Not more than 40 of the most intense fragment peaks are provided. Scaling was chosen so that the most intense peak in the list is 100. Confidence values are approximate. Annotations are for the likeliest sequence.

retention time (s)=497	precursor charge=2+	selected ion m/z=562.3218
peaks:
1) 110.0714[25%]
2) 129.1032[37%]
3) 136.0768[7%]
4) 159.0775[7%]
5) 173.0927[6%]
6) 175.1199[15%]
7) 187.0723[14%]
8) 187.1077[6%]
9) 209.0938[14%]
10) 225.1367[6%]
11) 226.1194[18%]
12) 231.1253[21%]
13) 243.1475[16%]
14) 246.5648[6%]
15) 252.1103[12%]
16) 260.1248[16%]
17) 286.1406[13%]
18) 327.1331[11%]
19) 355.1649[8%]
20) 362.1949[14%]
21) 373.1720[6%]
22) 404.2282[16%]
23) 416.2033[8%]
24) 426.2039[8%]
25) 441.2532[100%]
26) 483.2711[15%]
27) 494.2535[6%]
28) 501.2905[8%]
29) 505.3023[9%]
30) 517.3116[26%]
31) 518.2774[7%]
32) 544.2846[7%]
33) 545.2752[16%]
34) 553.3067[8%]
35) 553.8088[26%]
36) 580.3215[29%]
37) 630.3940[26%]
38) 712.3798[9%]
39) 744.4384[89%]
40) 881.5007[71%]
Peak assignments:
175.12  y1
404.23  y4
517.31  y5
630.39  y6
744.44  y7
881.50  y8
441.25  y8(2+)
505.30  y9(2+)
243.15  b2
494.25  b4
225.14  b2-H2O
226.12  b2-NH3
362.19  b3-H2O
553.81  precursor-NH3(2+)
159.08  int(AS)
252.11  int(HN)
110.07  imm(H)
Suggested sequence: NKHNIIASAR
Confidence: 0.99
PTMs: none | Molecular formula: C47H82N18O14 | Calculated monoisotopic mass: 1122.6258 Da | Backbone bonds with an ion: 7 of 9 | Order not shown by the fragments: A7-A9

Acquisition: The sample was obtained from Desulfofundulus sp. TPOSR. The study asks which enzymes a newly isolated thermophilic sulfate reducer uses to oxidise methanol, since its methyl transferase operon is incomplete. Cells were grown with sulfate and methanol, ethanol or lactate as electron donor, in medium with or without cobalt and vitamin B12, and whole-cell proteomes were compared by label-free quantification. Sample conditions: strain: TPOSR (DSM 110707); genome: GCF_011393055.1; material: cells; treatment: lactate (20 mM) as electron donor; time: mid-exponential phase. Proteolysis: trypsin. Mass spectrometer: Orbitrap Exploris 480. Fragmentation method: HCD.